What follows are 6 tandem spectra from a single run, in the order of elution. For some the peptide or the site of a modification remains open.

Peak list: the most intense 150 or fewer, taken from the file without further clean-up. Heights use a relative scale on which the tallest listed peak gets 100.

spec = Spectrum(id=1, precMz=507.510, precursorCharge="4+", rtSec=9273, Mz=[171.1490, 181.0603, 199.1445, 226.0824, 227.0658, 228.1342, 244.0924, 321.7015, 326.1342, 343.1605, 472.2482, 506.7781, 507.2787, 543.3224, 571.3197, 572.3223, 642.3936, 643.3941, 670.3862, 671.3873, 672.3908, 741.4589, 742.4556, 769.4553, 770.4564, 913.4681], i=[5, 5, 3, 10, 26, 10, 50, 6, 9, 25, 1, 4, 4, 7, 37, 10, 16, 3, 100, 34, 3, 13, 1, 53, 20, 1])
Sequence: GELGEAEVVLDAVKSDEHK isolated at M+2 35%
Measured neutral mass: 2026.011 Da (M+2 peak)
Ion assignments: 913.4681 -> y8

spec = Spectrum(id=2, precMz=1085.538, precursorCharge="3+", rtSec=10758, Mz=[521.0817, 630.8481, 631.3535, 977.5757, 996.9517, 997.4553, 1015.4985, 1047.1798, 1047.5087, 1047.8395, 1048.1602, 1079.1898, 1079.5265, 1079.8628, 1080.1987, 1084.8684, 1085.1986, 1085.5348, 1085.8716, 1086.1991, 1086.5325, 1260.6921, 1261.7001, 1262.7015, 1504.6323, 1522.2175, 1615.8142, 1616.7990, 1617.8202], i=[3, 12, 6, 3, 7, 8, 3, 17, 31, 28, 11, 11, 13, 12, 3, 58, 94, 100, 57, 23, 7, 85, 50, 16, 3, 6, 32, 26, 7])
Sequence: LPGSDNWETFNAGDKFNVPADSKFQLQVK isolated at M+2 50%
Measured neutral mass: 3253.592 Da (M+2 peak)
Ion assignments: 977.5757 -> y8, 1260.6921 -> y11, 630.8481 -> y11^2, 1047.1798 -> y28^3, 1504.6323 -> b14, 996.9517 -> b18^2, 1079.1898 -> p-NH3^3, 1084.8684 -> p^3, 631.3535 -> y11^2 M+1, 997.4553 -> b18^2 M+1, 1047.5087 -> y28^3 M+1, 1047.8395 -> y28^3 M+2, 1079.5265 -> p-NH3^3 M+1, 1079.8628 -> p-NH3^3 M+2, 1080.1987 -> p-NH3^3 M+3, 1085.1986 -> p^3 M+1, 1085.5348 -> p^3 M+2, 1085.8716 -> p^3 M+3, 1261.7001 -> y11 M+1, 1262.7015 -> y11 M+2

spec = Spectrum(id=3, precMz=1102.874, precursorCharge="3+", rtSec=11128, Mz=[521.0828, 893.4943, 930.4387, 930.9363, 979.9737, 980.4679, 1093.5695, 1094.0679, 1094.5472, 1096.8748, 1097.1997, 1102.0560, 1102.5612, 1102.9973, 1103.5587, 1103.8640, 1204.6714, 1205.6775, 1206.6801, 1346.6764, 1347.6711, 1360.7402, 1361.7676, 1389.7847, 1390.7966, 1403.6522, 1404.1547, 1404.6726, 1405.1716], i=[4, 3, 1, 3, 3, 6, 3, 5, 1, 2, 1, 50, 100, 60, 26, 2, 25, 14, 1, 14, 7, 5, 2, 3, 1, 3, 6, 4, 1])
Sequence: IAWKHDVQC(cam)MIEGPGHVPMQLIKENMDK isolated at M+2 60%
Measured neutral mass: 3305.600 Da (M+2 peak)
Ion assignments: 1346.6764 -> y11, 1403.6522 -> y24^2, 930.4387 -> b16^2, 979.9737 -> b17^2, 930.9363 -> b16^2 M+1, 980.4679 -> b17^2 M+1, 1347.6711 -> y11 M+1, 1404.1547 -> y24^2 M+1

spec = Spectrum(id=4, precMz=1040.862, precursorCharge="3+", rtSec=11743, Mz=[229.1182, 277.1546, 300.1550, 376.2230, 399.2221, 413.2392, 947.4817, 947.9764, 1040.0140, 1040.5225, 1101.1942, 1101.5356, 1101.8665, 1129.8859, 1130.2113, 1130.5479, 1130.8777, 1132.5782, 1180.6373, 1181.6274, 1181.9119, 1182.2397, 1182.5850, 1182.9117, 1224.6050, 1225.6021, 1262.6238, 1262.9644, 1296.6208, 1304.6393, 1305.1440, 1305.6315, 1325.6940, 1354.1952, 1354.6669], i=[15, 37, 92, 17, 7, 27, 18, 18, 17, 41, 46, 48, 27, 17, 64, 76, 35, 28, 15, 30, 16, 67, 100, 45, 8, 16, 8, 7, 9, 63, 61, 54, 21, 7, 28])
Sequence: LDALVC(cam)NAAIANPHNQTLESLSLAQWNR isolated at M+1 55%
Measured neutral mass: 3119.564 Da (M+1 peak)
Ion assignments: 947.4817 -> y16^2, 1304.6393 -> y23^2, 229.1182 -> b2, 300.1550 -> b3, 413.2392 -> b4, 1040.5225 -> p^3, 399.2221 -> int DALV, 947.9764 -> y16^2 M+1, 1305.1440 -> y23^2 M+1

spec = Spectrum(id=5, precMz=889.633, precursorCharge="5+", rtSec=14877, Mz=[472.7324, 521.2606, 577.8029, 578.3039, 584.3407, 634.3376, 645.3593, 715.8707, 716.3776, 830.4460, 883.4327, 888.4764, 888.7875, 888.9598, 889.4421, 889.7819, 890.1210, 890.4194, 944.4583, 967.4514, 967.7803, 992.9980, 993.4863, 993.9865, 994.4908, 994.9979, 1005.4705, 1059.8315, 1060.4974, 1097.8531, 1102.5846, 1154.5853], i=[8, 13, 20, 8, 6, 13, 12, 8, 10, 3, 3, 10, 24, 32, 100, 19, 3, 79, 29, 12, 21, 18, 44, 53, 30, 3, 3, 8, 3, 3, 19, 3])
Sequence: HSDRYVSVPIIYLSAEDDLDKQLDAMSEGGDDFLTKPFR isolated at M+1 55%
Measured neutral mass: 4443.129 Da (M+1 peak)
Ion assignments: 967.4514 -> y26^3, 944.4583 -> b8, 472.7324 -> b8^2, 521.2606 -> b9^2, 1154.5853 -> b10, 577.8029 -> b10^2, 634.3376 -> b11^2, 715.8707 -> b12^2, 1005.4705 -> y18-NH3^2, 578.3039 -> b10^2 M+1, 716.3776 -> b12^2 M+1, 967.7803 -> y26^3 M+1

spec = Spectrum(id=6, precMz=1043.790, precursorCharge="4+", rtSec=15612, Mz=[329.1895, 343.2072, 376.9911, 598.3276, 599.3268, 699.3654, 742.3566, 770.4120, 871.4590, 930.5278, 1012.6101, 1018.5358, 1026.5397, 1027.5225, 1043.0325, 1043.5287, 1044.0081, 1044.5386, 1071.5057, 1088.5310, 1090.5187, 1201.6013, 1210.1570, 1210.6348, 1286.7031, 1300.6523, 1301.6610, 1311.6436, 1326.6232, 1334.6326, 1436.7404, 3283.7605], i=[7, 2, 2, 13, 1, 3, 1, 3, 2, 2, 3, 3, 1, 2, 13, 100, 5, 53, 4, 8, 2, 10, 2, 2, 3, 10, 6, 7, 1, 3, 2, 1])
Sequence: DVFKPGTEDVIVPAGTLVDEQWVEFIELNSIDEVIVR isolated at M+1 45% or DVFKPGTEDVIVPAGTLVDEQ(deam)WVEFIELNSIDEVIVR 10%
Either deamidation, or the instrument picked a heavier isotope.
Measured neutral mass: 4171.131 Da (M+1 peak)
Ion assignments, taking the likeliest candidate: 930.5278 -> y8, 1286.7031 -> y11, 1088.5310 -> b10, 1201.6013 -> b11, 1300.6523 -> b12, 699.3654 -> b13^2, 1026.5397 -> y9-H2O, 1027.5225 -> y9-NH3, 1071.5057 -> b10-NH3, 1301.6610 -> b12 M+1

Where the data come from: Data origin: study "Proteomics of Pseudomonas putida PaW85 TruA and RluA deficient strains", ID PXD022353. Taxonomy: Pseudomonas putida KT2440. Sample details: strain: PaW85 (KT2440 isogenic); material: whole cells; genotype: wild type; medium: M9 glucose + casamino acids; time: mid-log phase. Proteolysis was carried out with trypsin. What were the spectra measured on? LTQ Orbitrap XL.